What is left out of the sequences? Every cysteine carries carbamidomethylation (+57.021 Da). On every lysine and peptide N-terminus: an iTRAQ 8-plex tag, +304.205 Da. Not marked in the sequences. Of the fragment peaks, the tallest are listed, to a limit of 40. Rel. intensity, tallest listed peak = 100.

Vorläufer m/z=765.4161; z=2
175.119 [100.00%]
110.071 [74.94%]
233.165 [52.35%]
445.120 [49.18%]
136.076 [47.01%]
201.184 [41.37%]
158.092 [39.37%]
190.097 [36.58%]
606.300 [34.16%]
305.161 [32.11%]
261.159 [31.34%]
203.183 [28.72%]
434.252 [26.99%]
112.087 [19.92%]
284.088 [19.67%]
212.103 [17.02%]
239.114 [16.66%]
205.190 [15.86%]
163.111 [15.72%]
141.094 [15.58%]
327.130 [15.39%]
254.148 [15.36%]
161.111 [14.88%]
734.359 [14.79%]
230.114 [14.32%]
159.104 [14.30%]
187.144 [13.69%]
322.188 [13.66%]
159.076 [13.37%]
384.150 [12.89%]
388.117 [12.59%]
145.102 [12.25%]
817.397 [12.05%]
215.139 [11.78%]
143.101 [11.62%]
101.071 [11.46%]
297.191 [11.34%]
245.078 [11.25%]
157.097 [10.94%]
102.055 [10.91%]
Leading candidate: EGDAGTIFLFR, 99%
Modifications: only the fixed ones | Calculated mass: 1528.8192 Da | Precursor mass error: -1.0 ppm | Cleavages seen: 5 of 10 | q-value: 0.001 | Residues the ladder does not order: G2-D3, A4-G5, T6-L9
Peak annotations: 102.055 [E immonium]; 112.087 [R-NH3 immonium]; 158.092 [y1-NH3]; 175.119 [y1]; 212.103 [int AGT-H2O]; 230.114 [int AGT]; 305.161 [y2-NH3]; 322.188 [y2]; 434.252 [b1]; 606.300 [b3]; 734.359 [b5]; 817.397 [b6-H2O]

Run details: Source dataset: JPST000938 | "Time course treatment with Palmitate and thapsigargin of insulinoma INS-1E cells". The sample was obtained from Rattus rattus. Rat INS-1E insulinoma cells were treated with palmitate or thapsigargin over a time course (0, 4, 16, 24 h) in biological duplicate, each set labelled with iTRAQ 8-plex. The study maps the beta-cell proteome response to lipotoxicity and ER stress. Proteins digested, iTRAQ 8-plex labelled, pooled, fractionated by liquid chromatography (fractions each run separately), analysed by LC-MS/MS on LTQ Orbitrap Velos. Protease for the digest: trypsin. Acquired on LTQ Orbitrap Velos with HCD.